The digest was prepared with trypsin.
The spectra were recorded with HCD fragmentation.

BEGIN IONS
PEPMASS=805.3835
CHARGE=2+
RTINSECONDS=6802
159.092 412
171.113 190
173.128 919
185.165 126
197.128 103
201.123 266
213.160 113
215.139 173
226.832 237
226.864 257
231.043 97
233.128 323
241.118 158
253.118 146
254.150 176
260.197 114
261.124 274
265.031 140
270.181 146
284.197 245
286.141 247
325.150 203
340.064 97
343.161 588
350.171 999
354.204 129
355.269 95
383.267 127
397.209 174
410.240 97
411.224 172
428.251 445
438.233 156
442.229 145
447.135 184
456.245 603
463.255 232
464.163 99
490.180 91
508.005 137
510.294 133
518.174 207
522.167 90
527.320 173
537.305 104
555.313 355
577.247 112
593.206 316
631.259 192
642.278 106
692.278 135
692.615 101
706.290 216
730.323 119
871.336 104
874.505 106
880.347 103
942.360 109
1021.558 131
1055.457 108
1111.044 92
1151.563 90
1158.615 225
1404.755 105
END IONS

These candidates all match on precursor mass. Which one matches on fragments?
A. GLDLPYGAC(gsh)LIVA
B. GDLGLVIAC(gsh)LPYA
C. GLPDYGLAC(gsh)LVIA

B fits best. For the b and y ions, the match counts are 2 for A, 9 for B and 1 for C.

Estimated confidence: 90%
Fragment annotation: y(2) at 253.118, internal GLV at 270.181, internal LGL at 284.197, b(3) at 286.141, b(4)-H2O at 325.150, b(4) at 343.161, y(3) at 350.171, internal LGLV at 383.267, a(5) at 428.251, b(5)-H2O at 438.233, b(5) at 456.245, y(4) at 463.255, a(6) at 527.320, b(6)-H2O at 537.305, b(6) at 555.313, internal IAC(gsh) at 593.206, internal VIAC(gsh) at 692.278, internal IAC(gsh)L at 706.290, y(5) at 871.336, y(7) at 1055.457